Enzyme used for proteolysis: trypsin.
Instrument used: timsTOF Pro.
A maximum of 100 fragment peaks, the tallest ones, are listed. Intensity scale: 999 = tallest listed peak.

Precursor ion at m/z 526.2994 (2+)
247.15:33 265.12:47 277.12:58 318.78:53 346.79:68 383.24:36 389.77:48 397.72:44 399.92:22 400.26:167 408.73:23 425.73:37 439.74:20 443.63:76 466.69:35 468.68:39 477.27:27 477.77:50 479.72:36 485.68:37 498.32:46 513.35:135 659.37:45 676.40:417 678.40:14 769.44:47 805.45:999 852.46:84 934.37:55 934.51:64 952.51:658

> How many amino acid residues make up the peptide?
8 residues in total.

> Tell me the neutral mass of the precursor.
The m/z less the proton mass (1.00728), all multiplied by 2, is 1050.584 Da.

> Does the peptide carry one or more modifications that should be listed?
None to report.

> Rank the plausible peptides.
VFEYIPKR (0.99)

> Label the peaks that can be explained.
y6: 805.45
y7: 952.51
y5: 676.40
y3: 400.26
y4: 513.35
y7-H2O: 934.51
y5-NH3: 659.37
y3-NH3: 383.24
b2: 247.15

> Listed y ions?
y3, y4, y5, y6 and y7.